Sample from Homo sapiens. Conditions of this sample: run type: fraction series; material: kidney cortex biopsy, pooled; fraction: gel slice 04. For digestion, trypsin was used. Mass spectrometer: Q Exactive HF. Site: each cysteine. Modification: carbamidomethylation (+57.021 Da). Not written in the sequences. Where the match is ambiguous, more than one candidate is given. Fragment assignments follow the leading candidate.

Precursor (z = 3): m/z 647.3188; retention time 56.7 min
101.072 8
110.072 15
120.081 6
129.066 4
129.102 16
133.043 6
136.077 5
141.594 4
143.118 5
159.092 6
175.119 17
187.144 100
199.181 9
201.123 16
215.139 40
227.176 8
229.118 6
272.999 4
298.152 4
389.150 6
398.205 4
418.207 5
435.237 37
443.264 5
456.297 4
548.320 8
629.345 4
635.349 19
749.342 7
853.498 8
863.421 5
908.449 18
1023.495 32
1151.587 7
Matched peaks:
133.043,imm(C(cam))
136.077,imm(Y)
159.092,imm(W)
175.119,y1
187.144,a2
201.123,int LS
215.139,b2
229.118,int VE
389.150,int VEC
418.207,y3-NH3
435.237,y3
548.320,y4
635.349,y5
749.342,y11^2
863.421,y13^2
908.449,y7
1023.495,y8
1151.587,y9
Suggested sequence: TLVECWKDCLSIPYR (confidence 99%)
Mods: only the fixed ones
Molecular formula: C86H134N22O25S2
Monoisotopic mass: 1938.9332 Da
Precursor mass error: +0.7 ppm
Intensity explained: 76%
Neutral mass: 1938.935 Da
Order not shown by the fragments: T1-L2, V3-E4, C5-W6, C9-L10, P13-Y14